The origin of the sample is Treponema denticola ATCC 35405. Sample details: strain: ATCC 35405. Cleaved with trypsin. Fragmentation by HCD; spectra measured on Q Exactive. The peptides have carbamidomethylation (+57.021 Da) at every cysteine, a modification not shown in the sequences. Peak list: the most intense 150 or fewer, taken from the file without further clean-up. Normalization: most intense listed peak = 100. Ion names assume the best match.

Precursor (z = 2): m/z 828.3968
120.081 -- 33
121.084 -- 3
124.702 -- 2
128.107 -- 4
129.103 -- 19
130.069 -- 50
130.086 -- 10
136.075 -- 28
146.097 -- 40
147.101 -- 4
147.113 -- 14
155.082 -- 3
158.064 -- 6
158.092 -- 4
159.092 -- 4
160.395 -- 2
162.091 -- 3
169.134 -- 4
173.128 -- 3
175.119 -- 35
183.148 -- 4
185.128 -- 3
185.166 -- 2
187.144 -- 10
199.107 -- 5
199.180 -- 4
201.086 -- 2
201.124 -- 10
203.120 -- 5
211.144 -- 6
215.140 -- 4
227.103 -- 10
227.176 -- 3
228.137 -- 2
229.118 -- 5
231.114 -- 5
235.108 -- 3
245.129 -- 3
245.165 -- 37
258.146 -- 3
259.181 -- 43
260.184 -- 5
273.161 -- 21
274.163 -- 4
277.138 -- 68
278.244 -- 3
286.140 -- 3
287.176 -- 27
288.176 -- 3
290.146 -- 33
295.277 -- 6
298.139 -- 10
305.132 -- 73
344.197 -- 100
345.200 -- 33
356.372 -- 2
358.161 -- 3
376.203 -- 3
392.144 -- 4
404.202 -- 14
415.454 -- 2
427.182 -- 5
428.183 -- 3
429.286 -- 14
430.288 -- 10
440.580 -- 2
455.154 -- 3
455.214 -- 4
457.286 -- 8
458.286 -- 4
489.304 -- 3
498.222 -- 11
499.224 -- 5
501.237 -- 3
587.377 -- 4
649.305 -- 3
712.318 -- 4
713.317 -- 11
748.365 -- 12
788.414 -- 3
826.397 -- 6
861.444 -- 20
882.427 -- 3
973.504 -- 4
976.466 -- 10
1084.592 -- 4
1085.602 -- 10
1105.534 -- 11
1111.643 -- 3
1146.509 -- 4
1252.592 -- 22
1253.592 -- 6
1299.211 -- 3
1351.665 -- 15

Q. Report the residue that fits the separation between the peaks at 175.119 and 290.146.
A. Gap of 115.027 observed, consistent with residue mass 115.027 for aspartate (D).

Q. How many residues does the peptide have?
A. Number of residues: 13.

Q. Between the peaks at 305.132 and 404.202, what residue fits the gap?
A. Gap of 99.070 observed, consistent with residue mass 99.068 for valine (V).

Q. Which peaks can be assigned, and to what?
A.
mz,ion
120.081,F immonium
121.084,F immonium isotope
130.069,a1
158.064,b1
158.092,y1-NH3
175.119,y1
201.124,int. DI-CO
203.120,int. VM-CO
229.118,int. DI
231.114,int. VM
277.138,a2
290.146,y2
305.132,b2
358.161,int. EDI
376.203,a3
392.144,int. FED
404.202,b3
457.286,int. IVML
458.286,int. IVML isotope
501.237,y4-NH3
649.305,y5
748.365,y6
861.444,y7
976.466,y8
1105.534,y9
1252.592,y10
1253.592,y10 isotope
1351.665,y11

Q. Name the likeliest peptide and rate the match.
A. {"[Delta:H(2)C(2)]-MFVFEDIVMLDDR": "90%"}